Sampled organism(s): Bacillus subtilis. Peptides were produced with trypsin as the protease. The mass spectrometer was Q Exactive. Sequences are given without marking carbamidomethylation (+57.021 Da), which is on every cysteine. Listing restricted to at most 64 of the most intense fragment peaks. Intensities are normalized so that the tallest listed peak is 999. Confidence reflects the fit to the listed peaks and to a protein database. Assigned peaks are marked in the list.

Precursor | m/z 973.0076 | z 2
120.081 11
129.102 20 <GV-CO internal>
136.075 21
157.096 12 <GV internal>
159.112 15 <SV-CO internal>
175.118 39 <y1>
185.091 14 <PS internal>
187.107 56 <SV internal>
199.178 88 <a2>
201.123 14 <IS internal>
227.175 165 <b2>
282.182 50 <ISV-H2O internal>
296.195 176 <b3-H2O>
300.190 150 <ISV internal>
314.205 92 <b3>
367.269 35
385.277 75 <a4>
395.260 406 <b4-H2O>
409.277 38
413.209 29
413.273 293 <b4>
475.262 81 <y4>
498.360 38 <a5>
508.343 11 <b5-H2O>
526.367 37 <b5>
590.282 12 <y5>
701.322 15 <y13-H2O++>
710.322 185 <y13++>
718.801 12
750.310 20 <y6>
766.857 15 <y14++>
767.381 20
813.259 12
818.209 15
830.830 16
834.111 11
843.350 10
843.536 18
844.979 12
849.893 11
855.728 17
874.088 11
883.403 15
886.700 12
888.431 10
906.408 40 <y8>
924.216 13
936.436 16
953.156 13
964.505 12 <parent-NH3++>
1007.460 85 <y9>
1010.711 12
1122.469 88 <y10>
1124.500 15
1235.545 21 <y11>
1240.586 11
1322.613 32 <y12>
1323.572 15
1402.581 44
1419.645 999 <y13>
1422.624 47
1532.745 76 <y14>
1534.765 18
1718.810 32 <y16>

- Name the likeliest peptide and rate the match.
  IISVIPSIDTGVCDAQTR (99%)

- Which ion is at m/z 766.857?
  m/z 766.857 corresponds to y14++, i.e. the last 14 residues (IPSIDTGVCDAQTR), charge 2+.

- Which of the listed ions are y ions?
  y1, y4, y5, y6, y8, y9, y10, y11, y12, y13, y14 and y16.

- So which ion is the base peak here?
  What appears at m/z 1419.645 is y13, namely the last 13 residues (PSIDTGVCDAQTR), charge 1+.